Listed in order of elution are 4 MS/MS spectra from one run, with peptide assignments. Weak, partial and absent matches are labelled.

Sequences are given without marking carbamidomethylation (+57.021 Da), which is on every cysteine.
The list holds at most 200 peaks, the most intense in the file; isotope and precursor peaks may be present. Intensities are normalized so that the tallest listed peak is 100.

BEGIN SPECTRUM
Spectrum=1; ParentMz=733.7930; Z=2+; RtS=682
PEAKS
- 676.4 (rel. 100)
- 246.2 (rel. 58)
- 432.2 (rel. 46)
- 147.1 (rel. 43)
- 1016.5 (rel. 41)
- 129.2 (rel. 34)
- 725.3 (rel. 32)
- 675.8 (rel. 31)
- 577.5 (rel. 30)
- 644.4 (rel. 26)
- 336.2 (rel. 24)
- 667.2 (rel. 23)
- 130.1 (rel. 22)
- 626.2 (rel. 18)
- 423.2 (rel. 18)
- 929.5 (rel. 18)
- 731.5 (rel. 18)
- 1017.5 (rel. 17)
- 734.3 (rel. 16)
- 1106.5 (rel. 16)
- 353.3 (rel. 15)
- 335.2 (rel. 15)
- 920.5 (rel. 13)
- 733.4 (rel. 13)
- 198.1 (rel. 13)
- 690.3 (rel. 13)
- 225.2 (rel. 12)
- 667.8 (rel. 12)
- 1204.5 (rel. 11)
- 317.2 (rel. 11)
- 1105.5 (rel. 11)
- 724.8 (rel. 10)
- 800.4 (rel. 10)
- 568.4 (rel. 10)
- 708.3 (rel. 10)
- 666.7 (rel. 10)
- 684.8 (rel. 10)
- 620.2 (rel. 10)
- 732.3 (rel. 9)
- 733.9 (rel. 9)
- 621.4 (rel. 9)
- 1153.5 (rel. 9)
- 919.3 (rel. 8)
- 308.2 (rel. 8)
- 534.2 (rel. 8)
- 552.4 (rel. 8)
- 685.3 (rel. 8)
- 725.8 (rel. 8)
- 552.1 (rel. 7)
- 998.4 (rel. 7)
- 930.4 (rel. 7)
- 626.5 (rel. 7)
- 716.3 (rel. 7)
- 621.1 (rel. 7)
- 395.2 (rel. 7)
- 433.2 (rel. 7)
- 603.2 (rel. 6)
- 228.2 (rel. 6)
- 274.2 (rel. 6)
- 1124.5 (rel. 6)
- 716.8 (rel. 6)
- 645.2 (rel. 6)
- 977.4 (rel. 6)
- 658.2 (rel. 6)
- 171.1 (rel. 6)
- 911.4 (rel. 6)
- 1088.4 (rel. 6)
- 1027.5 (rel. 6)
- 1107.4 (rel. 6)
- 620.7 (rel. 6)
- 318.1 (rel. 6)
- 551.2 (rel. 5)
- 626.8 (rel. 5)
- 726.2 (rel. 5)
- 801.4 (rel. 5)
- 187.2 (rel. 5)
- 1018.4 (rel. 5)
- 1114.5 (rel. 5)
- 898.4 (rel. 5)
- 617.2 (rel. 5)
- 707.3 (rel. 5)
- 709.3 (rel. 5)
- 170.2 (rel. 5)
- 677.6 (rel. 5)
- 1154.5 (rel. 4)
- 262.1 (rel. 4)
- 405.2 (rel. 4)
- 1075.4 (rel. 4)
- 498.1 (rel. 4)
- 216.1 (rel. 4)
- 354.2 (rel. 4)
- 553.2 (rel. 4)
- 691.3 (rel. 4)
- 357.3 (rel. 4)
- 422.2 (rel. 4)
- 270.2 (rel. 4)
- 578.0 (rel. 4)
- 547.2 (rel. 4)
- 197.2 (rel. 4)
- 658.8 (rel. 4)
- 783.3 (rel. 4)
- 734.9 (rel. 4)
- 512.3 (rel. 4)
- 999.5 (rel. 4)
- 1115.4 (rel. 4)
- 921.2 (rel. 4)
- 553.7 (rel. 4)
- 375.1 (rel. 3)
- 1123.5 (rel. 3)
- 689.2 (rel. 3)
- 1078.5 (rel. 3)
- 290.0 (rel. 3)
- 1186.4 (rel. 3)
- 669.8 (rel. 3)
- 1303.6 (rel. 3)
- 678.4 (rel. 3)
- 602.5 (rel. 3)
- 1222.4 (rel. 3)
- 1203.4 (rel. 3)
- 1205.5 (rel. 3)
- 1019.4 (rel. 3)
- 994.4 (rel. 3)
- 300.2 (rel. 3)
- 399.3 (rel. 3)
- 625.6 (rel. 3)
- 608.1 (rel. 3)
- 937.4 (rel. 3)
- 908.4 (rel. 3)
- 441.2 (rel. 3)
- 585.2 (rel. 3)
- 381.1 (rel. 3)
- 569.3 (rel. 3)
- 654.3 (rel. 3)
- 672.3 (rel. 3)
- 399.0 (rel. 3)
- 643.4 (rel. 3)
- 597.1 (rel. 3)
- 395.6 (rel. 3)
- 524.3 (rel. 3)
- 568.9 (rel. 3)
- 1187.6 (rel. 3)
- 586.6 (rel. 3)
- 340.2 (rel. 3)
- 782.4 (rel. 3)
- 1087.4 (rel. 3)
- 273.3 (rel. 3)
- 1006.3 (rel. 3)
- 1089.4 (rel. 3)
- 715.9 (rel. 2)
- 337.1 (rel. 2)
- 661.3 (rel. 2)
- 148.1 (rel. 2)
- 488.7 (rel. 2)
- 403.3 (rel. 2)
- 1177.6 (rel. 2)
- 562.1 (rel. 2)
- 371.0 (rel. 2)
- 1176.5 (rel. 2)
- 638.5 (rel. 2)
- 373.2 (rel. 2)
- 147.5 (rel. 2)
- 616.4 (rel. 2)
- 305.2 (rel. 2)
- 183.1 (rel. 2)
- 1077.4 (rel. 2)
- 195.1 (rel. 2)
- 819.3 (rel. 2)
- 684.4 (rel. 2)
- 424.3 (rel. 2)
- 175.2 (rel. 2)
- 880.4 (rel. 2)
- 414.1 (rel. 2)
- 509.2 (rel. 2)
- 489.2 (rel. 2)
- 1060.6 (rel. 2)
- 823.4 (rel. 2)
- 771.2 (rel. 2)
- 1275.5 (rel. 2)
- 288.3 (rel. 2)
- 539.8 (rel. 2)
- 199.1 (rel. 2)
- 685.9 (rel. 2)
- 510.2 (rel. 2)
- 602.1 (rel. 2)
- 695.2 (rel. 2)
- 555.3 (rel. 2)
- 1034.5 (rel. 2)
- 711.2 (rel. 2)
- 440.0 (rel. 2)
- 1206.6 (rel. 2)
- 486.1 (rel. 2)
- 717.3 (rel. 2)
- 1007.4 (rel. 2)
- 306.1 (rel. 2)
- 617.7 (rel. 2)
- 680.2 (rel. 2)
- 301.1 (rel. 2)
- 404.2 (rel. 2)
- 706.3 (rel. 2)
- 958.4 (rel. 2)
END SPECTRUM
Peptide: QSHSES[+79.9663]SPDGEVK [85%]; alternatively QSHSESS[+79.9663]PDGEVK [15%]
The doubt is over which residue is modified.
Matched peaks, taking the likeliest candidate:
| m/z | ion |
|---|---|
| 147.1 | y1 |
| 246.2 | y2 |
| 432.2 | y4 |
| 644.4 | y6 |
| 731.5 | y7 |
| 898.4 | y8 |
| 1027.5 | y9 |
| 1114.5 | y10 |
| 216.1 | b2 |
| 353.3 | b3 |
| 920.5 | b8 |
| 129.2 | y1-H2O |
| 800.4 | y8-H3PO4 |
| 929.5 | y9-H3PO4 |
| 1016.5 | y10-H3PO4 |
| 1153.5 | y11-H3PO4 |
| 577.5 | y11-H3PO4++ |
| 198.1 | b2-H2O |
| 335.2 | b3-H2O |
| 336.2 | b3-NH3 |
| 422.2 | b4-H2O |
| 423.2 | b4-NH3 |
| 937.4 | b9-H3PO4 |
| 994.4 | b10-H3PO4 |
| 1075.4 | b10-NH3 |
| 1123.5 | b11-H3PO4 |
| 1204.5 | b11-NH3 |
| 684.8 | p-H3PO4++ |
| 724.8 | p-H2O++ |
| 354.2 | b3 iso1 |
| 424.3 | b4-NH3 iso1 |
| 433.2 | y4 iso1 |
| 645.2 | y6 iso1 |
| 801.4 | y8-H3PO4 iso1 |
| 930.4 | y9-H3PO4 iso1 |
| 1017.5 | y10-H3PO4 iso1 |
| 1115.4 | y10 iso1 |
| 1154.5 | y11-H3PO4 iso1 |
| 1205.5 | b11-NH3 iso1 |

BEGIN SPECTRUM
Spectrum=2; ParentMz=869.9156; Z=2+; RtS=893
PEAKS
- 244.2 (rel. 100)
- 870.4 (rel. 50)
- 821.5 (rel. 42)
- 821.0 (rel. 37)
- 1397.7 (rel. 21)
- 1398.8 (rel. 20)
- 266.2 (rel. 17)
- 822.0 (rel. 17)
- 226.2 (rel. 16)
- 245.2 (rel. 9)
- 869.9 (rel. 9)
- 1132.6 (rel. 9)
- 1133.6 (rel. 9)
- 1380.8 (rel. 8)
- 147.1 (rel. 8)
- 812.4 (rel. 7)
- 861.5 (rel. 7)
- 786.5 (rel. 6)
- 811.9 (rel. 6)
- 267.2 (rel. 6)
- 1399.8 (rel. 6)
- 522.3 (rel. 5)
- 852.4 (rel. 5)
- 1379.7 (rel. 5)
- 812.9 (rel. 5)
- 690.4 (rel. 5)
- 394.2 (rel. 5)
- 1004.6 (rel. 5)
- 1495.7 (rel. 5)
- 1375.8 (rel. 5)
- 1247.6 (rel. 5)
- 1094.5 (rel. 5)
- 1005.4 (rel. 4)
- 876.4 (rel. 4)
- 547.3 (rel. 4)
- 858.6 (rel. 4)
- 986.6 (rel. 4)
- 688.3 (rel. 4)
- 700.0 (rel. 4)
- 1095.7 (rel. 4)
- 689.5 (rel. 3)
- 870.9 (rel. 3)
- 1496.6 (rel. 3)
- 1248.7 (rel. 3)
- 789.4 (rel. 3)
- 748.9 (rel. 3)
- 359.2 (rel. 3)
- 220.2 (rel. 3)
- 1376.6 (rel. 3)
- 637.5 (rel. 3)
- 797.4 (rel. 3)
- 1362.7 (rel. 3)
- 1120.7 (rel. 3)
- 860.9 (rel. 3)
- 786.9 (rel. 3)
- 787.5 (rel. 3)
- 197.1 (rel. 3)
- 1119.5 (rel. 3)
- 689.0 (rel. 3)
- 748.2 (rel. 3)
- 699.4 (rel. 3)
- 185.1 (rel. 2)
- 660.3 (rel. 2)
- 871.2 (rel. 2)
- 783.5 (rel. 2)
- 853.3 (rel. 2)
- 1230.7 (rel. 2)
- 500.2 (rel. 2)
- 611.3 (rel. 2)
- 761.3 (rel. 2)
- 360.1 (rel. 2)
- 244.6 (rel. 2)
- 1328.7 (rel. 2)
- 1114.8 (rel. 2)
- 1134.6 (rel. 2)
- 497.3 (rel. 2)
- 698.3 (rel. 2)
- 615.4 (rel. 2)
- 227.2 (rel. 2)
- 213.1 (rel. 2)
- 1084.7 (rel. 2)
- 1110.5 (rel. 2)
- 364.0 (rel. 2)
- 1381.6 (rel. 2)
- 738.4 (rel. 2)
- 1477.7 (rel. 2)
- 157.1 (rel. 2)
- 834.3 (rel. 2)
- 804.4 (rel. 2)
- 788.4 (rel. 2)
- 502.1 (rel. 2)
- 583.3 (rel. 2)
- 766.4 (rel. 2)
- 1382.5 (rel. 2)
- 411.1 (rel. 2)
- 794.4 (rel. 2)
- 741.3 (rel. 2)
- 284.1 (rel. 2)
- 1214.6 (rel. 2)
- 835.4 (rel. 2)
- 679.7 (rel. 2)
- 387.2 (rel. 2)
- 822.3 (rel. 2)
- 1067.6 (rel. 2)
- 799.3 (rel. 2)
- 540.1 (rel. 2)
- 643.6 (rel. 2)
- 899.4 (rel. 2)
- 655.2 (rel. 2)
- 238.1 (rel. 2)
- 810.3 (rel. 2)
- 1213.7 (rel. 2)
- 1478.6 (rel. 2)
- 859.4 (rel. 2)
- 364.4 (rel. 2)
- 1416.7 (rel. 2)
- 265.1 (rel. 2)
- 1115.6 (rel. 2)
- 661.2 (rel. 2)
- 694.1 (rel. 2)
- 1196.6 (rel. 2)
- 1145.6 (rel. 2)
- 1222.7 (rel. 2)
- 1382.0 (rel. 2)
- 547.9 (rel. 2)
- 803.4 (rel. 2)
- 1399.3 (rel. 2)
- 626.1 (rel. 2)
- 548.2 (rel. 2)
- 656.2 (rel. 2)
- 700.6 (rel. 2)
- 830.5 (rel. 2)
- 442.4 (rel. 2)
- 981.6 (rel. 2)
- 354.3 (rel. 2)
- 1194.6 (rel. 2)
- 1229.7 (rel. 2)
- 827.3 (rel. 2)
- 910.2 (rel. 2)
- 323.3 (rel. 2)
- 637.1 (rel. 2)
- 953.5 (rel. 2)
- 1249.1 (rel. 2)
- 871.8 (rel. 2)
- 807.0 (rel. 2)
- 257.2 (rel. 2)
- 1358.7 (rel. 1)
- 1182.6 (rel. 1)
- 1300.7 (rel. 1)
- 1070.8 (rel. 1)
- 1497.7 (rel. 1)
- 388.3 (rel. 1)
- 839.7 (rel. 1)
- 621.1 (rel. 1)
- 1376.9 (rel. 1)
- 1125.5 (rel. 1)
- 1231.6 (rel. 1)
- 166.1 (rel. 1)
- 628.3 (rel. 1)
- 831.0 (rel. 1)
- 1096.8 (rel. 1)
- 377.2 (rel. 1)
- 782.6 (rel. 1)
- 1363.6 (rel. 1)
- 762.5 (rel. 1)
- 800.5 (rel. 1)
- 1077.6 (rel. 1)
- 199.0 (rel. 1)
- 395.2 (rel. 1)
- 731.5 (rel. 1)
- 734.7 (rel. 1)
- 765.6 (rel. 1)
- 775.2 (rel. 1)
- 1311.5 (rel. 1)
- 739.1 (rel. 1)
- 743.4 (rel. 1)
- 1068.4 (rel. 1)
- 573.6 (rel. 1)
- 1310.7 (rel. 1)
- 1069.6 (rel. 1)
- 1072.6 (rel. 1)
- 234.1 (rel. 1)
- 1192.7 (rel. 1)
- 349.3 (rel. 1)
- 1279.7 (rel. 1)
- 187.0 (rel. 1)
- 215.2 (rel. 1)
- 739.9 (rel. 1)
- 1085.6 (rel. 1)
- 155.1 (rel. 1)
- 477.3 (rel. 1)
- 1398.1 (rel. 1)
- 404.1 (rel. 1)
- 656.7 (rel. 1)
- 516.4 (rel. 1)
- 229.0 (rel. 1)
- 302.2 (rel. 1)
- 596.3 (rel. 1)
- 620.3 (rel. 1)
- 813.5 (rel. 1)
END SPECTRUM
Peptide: no reliable match

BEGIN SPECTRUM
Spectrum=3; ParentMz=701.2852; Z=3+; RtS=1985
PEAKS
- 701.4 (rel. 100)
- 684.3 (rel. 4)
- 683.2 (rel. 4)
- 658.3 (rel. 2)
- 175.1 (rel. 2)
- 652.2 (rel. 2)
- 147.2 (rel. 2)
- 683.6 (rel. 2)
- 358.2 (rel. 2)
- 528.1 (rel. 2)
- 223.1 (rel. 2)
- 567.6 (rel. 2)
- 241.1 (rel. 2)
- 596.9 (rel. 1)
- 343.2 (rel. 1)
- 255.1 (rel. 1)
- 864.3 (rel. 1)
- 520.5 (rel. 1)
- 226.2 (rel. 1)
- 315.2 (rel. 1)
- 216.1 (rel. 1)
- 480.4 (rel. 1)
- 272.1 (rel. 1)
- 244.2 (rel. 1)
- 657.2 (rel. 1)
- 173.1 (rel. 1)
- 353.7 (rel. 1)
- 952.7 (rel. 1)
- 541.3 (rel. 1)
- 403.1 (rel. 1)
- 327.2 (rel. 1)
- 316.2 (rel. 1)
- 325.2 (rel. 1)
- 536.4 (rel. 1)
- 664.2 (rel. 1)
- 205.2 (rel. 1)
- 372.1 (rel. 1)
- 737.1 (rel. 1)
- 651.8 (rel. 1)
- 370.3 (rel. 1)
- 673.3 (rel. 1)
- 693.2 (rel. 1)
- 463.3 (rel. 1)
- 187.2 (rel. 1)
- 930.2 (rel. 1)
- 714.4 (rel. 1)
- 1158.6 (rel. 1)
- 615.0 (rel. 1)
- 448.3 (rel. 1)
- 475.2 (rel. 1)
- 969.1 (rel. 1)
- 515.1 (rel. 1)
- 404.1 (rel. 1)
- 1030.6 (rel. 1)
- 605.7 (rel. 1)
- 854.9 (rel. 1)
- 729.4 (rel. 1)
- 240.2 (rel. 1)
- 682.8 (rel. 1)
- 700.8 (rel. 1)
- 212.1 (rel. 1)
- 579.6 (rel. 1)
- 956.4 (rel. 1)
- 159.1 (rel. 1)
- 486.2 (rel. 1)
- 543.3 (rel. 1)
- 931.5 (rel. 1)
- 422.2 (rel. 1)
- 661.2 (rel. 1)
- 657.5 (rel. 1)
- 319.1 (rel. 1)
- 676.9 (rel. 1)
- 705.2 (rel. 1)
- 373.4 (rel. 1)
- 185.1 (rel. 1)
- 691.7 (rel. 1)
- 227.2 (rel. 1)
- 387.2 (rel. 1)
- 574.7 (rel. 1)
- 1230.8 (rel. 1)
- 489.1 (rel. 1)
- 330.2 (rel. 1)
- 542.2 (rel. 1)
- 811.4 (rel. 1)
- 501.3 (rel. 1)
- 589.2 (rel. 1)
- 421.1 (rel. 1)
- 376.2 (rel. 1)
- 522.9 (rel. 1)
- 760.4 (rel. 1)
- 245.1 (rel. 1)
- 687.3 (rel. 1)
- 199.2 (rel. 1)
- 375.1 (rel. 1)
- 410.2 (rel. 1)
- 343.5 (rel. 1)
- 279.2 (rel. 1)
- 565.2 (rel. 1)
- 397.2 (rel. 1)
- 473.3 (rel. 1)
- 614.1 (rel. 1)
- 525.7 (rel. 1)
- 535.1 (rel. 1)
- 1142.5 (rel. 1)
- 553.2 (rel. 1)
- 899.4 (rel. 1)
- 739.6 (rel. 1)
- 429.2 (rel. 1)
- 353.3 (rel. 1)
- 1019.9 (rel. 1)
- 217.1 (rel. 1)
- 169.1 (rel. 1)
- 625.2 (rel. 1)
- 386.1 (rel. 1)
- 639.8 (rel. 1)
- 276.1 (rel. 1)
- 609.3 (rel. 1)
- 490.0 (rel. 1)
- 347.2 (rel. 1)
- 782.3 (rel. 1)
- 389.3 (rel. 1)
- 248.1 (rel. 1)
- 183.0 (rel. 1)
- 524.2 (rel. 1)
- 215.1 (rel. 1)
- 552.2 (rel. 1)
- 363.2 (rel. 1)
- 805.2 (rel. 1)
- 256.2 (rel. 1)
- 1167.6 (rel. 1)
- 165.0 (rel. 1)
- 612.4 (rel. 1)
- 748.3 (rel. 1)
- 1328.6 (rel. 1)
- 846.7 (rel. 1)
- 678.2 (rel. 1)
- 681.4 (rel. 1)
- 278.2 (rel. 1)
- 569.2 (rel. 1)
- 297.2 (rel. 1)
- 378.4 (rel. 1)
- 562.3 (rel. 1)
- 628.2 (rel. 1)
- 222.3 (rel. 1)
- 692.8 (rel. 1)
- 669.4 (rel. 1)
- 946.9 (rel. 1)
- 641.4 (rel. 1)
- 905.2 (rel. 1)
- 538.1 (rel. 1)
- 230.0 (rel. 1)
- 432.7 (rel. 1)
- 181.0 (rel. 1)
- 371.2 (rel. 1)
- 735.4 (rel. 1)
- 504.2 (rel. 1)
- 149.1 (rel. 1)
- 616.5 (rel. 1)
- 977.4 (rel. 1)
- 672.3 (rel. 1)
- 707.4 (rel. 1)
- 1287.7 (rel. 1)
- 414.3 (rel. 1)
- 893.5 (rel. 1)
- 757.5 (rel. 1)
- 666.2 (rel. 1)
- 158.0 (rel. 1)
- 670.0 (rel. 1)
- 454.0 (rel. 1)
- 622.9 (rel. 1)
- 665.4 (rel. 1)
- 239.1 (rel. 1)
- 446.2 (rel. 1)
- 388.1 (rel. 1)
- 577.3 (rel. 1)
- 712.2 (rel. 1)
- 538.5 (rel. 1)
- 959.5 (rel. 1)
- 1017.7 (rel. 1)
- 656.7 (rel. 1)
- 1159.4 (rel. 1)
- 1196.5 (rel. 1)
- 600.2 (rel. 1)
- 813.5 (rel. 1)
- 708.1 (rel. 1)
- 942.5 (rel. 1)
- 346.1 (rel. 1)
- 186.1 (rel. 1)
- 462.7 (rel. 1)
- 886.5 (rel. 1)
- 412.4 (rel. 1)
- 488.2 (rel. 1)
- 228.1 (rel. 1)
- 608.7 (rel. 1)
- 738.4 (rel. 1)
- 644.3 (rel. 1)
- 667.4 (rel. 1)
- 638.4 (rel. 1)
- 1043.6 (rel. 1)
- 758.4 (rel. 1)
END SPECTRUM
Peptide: GEEDGPEERSGDETPGSEAPG [85%]
Matched peaks:
| m/z | ion |
|---|---|
| 173.1 | y2 |
| 244.2 | y3 |
| 614.1 | y7 |
| 959.5 | y10 |
| 187.2 | b2 |
| 488.2 | b5 |
| 714.4 | b7 |
| 930.2 | b18++ |

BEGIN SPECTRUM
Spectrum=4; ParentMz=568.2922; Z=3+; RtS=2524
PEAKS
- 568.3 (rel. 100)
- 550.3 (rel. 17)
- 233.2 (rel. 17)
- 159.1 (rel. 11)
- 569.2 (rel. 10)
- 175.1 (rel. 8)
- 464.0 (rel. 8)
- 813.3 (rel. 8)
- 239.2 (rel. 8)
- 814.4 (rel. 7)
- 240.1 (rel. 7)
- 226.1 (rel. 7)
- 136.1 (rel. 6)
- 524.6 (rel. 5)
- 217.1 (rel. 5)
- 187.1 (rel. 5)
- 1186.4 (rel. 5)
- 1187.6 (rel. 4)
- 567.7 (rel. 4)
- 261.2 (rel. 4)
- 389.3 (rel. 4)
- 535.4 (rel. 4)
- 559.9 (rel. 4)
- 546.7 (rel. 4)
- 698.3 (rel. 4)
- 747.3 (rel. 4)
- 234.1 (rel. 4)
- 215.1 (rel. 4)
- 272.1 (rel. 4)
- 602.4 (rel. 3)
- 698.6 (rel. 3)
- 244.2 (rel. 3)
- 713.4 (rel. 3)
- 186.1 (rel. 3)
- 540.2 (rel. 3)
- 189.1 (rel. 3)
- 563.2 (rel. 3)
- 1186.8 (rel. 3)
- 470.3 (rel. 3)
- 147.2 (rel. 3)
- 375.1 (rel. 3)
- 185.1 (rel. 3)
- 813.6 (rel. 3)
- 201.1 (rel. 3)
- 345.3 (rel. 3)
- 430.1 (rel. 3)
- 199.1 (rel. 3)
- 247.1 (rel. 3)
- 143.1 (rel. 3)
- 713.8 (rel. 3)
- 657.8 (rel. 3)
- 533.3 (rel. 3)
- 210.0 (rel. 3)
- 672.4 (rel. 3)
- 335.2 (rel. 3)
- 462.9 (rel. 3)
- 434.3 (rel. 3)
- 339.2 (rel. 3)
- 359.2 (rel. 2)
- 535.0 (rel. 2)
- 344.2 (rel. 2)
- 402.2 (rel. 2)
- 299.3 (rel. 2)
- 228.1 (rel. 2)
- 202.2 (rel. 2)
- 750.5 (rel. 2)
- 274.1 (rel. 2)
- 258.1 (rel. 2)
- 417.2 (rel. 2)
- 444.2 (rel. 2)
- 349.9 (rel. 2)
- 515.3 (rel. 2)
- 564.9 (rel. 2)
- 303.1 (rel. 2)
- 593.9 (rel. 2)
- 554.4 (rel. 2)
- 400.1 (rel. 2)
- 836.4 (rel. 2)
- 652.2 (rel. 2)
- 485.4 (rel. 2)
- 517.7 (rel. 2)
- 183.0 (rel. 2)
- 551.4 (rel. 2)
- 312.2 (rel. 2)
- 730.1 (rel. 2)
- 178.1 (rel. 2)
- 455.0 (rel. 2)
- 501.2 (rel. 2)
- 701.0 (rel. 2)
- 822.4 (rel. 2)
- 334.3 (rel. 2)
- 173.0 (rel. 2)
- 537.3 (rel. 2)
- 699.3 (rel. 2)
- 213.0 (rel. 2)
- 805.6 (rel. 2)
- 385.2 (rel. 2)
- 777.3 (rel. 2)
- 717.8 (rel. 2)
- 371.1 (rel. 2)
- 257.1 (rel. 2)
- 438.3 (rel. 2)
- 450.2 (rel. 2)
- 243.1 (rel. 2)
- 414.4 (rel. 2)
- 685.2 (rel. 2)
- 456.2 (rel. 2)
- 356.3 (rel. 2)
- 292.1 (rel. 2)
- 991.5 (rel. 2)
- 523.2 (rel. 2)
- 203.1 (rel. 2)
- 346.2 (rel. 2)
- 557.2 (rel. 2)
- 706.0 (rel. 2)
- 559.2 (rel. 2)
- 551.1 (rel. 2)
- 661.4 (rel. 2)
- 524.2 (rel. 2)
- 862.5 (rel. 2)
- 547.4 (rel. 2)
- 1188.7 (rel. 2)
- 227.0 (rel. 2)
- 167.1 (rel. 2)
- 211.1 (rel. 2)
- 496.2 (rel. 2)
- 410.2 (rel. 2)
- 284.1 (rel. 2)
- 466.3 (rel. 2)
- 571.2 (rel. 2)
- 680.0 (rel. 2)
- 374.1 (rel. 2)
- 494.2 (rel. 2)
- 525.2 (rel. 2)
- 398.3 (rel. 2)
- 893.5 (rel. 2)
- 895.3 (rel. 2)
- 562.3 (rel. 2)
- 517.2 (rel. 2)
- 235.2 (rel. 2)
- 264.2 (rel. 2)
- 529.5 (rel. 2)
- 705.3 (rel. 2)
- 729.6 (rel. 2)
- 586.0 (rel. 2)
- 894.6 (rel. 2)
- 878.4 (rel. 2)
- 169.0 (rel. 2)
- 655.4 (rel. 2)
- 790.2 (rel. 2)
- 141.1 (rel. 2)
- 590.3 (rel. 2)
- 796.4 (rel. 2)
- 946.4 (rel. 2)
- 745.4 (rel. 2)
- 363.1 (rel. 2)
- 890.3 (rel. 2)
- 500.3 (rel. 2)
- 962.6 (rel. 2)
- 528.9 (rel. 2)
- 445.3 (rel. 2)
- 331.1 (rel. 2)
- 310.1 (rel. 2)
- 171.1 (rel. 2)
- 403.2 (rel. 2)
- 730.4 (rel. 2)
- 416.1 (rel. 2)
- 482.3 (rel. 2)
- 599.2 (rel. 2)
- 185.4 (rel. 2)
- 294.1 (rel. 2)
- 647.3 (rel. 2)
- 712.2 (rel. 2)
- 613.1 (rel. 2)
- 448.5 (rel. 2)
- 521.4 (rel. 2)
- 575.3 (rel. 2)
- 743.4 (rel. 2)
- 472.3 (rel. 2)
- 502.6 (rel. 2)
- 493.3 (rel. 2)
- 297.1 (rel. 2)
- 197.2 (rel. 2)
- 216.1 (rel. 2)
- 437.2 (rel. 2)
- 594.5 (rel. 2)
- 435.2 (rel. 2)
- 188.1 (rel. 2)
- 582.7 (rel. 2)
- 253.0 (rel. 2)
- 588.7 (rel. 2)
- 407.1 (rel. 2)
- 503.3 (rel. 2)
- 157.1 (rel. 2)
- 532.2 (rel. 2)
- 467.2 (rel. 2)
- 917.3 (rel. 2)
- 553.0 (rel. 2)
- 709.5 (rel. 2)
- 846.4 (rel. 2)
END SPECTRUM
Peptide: FIQKPYIN[+0.9840]YTMQR [98%]
Matched peaks:
| m/z | ion |
|---|---|
| 175.1 | y1 |
| 303.1 | y2 |
| 434.3 | y3 |
| 698.3 | y5 |
| 813.3 | y6 |
| 464.0 | y7++ |
| 593.9 | y9++ |
| 261.2 | b2 |
| 777.3 | b6 |
| 701.0 | b11++ |
| 233.2 | a2 |
| 136.1 | imm. Y |

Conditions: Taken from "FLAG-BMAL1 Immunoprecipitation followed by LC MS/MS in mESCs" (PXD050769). Sample organism: Mus musculus. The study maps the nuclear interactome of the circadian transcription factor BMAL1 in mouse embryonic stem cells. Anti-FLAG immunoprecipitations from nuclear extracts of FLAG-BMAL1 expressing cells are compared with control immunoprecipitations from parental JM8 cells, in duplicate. Experimental condition: strain: embryonic stem cells; material: nuclear extract; genotype: FLAG-BMAL1 expressing; treatment: anti-FLAG immunoprecipitation; extract: anti-FLAG pull-down, on-bead tryptic digest. Digestion enzyme: trypsin. Instrument: LTQ Orbitrap, HCD. Low-resolution MS/MS; allow 0.5 m/z on fragment masses.